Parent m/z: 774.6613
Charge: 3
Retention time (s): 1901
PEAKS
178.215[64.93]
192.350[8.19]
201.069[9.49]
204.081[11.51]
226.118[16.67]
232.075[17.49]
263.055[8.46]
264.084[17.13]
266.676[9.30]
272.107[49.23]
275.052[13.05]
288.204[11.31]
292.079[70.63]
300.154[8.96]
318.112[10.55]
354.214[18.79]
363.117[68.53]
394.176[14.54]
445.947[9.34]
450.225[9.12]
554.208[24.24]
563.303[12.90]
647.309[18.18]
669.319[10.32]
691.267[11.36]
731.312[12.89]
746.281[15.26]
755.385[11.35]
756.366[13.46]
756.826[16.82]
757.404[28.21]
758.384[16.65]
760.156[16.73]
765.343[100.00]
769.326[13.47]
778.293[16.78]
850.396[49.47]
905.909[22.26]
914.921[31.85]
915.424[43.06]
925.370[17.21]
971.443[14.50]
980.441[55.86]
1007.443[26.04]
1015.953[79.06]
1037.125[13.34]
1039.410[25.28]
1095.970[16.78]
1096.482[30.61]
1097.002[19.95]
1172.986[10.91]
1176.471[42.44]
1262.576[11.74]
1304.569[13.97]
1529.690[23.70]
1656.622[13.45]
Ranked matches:
1. MC(+57.02)AMEGLPQKHNFSHC(+57.02)C(+57.02)SK (very strong)
Elemental formula: C94H148N30O29S5
Calculated mass: 2320.9632 Da
Intensity explained: 65%
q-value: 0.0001
Stretches of unproven order: G6-L7, P8-Q9, C17-K19
Annotation:
394.176 y3+
554.208 y4+
691.267 y5+
778.293 y6+
925.370 y7+
1039.410 y8+
1176.471 y9+
1304.569 y10+
1529.690 y12+
765.343 y12++
850.396 y14++
914.921 y15++
980.441 y16++
1015.953 y17++
1095.970 y18++
292.079 b2+
363.117 b3+
756.826 y12-NH3++
905.909 y15-H2O++
1007.443 y17-NH3++
264.084 a2+
204.081 internal-C(+57.02)A-CO
226.118 internal-PQ
232.075 internal-C(+57.02)A
300.154 internal-EGL
318.112 internal-MEG
354.214 internal-PQK
915.424 y15++ 13C

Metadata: The biological material was derived from Macaca mulatta. Sample conditions: material: depleted plasma; health: cortical injury of primary motor cortex; time: 14 days after injury (before second infusion). enzyme=trypsin. Which instrument and fragmentation? Orbitrap Fusion Lumos and HCD.